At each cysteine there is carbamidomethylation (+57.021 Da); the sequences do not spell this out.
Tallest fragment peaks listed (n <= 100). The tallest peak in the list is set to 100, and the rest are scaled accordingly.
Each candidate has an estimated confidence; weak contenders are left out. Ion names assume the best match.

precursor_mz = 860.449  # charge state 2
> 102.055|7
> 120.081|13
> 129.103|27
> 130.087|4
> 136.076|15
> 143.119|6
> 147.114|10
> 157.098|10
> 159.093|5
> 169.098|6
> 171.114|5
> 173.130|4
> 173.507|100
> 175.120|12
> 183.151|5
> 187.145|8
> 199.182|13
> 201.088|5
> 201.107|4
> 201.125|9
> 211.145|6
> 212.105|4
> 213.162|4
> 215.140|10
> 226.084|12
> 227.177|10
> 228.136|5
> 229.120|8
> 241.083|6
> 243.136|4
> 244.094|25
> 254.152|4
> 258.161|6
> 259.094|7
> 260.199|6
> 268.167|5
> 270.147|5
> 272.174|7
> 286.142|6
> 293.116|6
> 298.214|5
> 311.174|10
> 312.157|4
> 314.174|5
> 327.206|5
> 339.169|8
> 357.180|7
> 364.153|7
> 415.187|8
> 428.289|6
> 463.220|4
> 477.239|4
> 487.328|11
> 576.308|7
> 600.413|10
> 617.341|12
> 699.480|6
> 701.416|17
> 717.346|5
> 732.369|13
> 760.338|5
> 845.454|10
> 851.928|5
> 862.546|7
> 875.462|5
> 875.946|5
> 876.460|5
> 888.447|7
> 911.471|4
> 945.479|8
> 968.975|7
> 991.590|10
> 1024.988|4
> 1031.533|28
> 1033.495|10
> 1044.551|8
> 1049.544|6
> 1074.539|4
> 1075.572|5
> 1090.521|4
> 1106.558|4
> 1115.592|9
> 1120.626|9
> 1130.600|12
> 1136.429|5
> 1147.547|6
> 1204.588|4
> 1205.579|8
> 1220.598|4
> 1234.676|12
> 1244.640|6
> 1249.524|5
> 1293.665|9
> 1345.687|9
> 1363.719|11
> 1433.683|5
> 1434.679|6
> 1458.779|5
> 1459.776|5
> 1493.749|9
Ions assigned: 102.055 = a1, 129.103 = y1-H2O, 130.087 = y1-NH3, 136.076 = immonium Y, 147.114 = y1, 226.084 = b2-H2O, 244.094 = b2, 260.199 = y2, 327.206 = int. VIN, 339.169 = b3-H2O, 357.180 = b3, 487.328 = y4, 600.413 = y5, 699.480 = y6, 851.928 = precursor-NH3++, 862.546 = y7, 991.590 = y8, 1120.626 = y9, 1234.676 = y10, 1363.719 = y11, 1459.776 = y12-NH3
Potential peptides:
1) ENIENEEYVINLLK, firm, 99%
Molecular formula: C76H122N18O27
Protein's organism: Saccharomyces cerevisiae
Measured neutral mass: 1718.883 Da

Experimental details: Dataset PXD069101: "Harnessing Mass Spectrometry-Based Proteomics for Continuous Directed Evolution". The biological source of the sample is Saccharomyces cerevisiae. Sample details: method: nano C18 LC, Orbitrap Fusion DDA, label-free. The peptides come from proteins digested with trypsin. Ions fragmented via HCD.